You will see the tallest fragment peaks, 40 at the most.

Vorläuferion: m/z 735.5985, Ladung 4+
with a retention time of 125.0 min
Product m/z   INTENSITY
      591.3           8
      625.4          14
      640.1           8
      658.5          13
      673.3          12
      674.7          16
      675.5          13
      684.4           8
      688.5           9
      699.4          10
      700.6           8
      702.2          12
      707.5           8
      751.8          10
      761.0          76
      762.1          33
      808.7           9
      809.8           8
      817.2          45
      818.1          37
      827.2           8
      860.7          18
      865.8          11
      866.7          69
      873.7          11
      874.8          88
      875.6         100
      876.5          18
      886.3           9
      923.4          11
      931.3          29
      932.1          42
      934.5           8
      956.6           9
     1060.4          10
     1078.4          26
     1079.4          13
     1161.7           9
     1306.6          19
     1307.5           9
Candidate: ADGVFEEDSQIDIATVQDMLSSHHYK[Label:2H(4)] (confidence 90%)
Molecular formula: C126H187[2H]4N33O46S
Monoisotopic mass: 2938.3593 Da
Precursor mass error: +1.9 ppm
Intensity explained: 58%
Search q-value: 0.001
Protein match: Target of rapamycin complex 2 subunit MAPKAP1 (MAPKAP1, Q9BPZ7)
Taxon: Homo sapiens
Measured neutral mass: 2938.365 Da
Peaks accounted for: 875.6 = y7; 625.4 = y10²⁺; 761.0 = y13²⁺; 817.2 = y14²⁺; 874.8 = y15²⁺; 866.7 = y22³⁺; 1078.4 = b10; 1306.6 = b12; 808.7 = y14-H2O²⁺; 1060.4 = b10-H2O; 591.3 = a6; 876.5 = y7 M+1; 1079.4 = b10 M+1; 1307.5 = b12 M+1

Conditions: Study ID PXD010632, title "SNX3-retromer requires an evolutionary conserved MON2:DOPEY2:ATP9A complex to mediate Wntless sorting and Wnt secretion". The biological source of the sample is Homo sapiens. Experimental condition: strain: RPE-1; material: cell lysate; extract: GFP nanotrap immunoprecipitation; silac channels: GFP (light), GFP-SNX3 (medium), GFP-SNX12 (heavy). Proteolytic enzyme: trypsin. Mass spectrometer: LTQ Orbitrap Velos. Fragmentation method: CID. Fragment masses are of low resolution, good to about 0.5 m/z.